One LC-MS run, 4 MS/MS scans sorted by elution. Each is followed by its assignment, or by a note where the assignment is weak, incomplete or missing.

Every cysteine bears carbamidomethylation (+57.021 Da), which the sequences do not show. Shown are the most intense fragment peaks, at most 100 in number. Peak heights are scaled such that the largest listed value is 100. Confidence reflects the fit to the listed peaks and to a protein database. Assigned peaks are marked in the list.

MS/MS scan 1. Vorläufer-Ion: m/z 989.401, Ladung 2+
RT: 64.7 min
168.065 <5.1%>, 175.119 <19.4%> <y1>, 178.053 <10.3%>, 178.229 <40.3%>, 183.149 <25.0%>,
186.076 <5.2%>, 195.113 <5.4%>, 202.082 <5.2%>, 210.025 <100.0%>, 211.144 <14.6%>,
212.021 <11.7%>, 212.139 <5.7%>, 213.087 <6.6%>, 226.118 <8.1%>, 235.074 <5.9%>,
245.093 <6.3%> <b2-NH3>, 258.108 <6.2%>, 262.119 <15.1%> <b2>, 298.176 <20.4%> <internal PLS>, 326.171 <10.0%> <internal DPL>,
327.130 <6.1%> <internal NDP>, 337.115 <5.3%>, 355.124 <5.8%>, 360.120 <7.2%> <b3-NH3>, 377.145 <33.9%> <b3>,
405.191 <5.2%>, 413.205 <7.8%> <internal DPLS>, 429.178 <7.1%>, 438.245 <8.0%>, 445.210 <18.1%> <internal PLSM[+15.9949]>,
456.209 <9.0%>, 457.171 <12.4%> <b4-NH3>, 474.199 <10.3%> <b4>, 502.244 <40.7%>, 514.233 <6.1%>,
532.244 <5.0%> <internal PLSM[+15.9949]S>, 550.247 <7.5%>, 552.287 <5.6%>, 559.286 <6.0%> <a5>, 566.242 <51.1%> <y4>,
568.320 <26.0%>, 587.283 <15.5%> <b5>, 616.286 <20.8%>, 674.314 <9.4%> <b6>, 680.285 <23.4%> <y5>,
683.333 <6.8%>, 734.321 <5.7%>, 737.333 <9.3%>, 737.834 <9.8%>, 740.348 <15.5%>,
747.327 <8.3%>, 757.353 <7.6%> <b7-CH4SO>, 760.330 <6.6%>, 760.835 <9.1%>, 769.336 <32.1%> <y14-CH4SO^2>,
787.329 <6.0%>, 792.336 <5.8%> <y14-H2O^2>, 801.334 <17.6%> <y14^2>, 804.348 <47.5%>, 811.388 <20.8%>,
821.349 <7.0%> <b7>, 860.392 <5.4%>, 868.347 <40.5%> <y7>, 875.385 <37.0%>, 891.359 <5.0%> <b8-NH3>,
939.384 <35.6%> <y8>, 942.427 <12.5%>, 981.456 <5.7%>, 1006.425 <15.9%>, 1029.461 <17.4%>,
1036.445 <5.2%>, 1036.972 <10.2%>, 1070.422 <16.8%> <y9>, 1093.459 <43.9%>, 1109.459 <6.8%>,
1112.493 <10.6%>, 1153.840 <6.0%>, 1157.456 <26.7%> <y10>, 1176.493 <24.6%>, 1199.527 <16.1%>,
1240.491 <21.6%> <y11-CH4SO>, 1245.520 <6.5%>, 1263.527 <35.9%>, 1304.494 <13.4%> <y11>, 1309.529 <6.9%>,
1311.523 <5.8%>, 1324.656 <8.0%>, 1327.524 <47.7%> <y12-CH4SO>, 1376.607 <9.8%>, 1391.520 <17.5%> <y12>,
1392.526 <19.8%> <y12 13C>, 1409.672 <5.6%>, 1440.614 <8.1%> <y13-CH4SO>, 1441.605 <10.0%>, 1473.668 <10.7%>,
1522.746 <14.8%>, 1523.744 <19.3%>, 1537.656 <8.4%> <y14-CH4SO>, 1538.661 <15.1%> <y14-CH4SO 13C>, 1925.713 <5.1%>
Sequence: FNDPLSM[+15.9949]SMAGMNPMM[+31.9898]R (45%) or FNDPLSM[+15.9949]SMAGMNPM[+31.9898]MR (45%)
Localization is not certain.

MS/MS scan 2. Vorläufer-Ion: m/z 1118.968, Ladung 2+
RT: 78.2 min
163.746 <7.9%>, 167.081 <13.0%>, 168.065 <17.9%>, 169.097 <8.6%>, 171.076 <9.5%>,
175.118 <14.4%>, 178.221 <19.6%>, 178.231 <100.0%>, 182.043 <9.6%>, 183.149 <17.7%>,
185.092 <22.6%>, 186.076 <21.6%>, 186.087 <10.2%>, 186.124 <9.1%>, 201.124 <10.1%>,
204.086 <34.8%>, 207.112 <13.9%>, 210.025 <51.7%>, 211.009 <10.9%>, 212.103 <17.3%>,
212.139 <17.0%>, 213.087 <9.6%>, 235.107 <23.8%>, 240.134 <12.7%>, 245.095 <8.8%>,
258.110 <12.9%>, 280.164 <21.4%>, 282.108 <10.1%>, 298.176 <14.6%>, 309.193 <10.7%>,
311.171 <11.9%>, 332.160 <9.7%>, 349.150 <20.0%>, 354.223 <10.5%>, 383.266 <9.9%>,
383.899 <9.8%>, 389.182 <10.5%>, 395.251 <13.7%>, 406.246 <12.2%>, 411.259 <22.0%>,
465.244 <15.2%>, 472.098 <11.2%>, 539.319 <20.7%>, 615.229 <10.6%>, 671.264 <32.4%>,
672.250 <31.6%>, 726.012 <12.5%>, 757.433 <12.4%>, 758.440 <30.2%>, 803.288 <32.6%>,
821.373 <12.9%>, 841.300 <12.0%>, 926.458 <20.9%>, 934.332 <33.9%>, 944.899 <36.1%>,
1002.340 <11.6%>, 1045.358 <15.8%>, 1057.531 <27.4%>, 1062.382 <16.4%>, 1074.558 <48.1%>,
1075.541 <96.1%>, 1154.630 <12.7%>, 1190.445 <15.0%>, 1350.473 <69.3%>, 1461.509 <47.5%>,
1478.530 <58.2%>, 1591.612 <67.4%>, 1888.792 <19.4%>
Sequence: unassigned

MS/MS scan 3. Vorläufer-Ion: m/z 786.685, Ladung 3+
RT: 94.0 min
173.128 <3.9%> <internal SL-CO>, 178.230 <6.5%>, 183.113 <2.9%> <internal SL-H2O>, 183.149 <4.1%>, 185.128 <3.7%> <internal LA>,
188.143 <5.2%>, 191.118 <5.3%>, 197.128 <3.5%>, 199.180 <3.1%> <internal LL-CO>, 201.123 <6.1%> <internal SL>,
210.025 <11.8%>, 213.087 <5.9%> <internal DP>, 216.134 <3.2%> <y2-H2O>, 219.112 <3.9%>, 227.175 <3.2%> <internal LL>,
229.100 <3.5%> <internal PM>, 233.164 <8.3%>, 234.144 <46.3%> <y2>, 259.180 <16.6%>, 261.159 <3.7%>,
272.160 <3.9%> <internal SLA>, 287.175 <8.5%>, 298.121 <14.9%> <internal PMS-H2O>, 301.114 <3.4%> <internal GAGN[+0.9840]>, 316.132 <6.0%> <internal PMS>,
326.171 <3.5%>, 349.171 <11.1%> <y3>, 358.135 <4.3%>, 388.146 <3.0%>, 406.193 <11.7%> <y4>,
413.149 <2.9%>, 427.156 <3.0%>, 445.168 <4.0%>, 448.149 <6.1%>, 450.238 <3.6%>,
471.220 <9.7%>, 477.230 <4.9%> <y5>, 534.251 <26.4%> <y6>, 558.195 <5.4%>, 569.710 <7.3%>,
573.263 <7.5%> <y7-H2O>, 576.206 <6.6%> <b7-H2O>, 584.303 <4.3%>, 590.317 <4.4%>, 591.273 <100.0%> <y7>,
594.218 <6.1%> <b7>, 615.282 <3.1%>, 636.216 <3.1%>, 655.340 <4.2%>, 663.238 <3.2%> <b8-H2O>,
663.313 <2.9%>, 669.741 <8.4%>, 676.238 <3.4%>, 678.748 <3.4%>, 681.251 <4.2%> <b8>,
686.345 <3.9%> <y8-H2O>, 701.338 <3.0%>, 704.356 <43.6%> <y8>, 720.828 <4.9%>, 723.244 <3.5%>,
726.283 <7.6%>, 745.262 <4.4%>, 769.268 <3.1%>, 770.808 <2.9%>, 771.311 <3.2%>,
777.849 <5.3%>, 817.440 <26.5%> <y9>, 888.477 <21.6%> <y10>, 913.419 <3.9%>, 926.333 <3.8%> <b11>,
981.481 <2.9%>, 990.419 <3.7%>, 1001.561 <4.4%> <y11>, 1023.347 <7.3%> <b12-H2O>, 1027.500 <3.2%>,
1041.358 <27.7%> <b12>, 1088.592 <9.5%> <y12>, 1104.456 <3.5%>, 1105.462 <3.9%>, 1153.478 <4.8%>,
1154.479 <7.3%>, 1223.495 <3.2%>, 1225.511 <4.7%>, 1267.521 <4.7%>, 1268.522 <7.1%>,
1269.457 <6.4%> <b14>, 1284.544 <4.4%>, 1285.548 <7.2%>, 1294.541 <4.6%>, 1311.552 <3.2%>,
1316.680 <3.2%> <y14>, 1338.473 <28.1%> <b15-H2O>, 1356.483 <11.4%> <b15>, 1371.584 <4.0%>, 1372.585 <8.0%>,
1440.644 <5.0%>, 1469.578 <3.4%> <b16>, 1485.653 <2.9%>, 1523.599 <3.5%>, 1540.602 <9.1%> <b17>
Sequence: GSASSGM[+15.9949]SGGMDPMSLALLGGAGN[+0.9840]SK as its M+1 isotope (80%)

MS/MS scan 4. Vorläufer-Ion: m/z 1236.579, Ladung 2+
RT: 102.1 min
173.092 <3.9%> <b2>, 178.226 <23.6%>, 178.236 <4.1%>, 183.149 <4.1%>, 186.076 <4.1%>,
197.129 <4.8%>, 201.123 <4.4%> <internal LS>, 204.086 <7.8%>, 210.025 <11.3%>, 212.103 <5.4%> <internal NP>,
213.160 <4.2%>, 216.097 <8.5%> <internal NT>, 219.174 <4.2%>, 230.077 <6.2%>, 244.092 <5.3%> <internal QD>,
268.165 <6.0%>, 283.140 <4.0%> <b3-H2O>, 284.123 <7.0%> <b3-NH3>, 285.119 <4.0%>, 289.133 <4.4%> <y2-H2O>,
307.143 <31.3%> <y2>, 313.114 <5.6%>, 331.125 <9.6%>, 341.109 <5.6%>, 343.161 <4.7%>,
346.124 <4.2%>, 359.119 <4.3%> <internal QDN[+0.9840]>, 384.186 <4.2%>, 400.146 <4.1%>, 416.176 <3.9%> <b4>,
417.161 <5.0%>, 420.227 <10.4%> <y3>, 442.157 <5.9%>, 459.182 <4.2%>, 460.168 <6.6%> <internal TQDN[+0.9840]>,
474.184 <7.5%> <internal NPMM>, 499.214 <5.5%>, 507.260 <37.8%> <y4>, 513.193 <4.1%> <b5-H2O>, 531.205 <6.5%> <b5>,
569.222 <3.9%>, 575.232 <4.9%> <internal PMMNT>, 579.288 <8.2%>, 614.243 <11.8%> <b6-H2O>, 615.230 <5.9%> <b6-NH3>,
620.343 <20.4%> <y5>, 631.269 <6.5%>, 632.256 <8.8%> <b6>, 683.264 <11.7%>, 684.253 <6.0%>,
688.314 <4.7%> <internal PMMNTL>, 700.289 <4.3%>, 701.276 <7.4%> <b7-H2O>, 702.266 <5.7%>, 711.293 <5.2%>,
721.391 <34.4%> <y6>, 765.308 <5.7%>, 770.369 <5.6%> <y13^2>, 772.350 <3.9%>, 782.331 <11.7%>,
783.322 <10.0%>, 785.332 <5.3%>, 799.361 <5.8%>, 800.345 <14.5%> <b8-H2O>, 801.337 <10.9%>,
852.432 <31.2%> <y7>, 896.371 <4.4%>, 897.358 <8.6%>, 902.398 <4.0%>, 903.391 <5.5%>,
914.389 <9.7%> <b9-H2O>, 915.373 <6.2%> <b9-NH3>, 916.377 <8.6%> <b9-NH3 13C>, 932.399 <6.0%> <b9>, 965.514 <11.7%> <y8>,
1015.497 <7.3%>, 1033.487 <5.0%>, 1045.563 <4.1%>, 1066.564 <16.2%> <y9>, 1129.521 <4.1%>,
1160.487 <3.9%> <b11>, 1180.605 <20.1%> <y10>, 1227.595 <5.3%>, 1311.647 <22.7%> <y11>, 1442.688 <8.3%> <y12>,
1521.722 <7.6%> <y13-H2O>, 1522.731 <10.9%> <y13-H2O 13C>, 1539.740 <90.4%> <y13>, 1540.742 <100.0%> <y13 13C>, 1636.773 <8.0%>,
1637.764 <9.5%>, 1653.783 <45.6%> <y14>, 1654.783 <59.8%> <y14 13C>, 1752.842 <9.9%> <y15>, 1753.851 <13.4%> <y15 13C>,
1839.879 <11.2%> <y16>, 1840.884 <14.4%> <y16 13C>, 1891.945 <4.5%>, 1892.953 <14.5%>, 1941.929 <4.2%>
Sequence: ATQDN[+0.9840]TSVNPMMNTLMTLSLCK as its M+1 isotope (55%) or ATQ[+0.9840]DNTSVNPMMNTLMTLSLCK as its M+1 isotope (20%) or ATQDNTSVNPMMNTLMTLSLCK as its M+2 isotope (15%)
The extra dalton could be deamidation or an isotope peak.

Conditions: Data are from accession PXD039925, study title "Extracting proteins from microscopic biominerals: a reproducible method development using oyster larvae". The material is from Magallana hongkongensis. Larval shell proteins resuspended in 8 M urea, reduced with TCEP, alkylated with iodoacetamide, quenched with DTT, trypsin digested, C18 desalted; nanoLC (Ultimate 3000) with Orbitrap Fusion Lumos MS/MS. The sample: material: larval shell; time: larva. The peptides result from digestion with trypsin. Tandem mass spectra were obtained on Orbitrap Fusion Lumos by means of HCD fragmentation.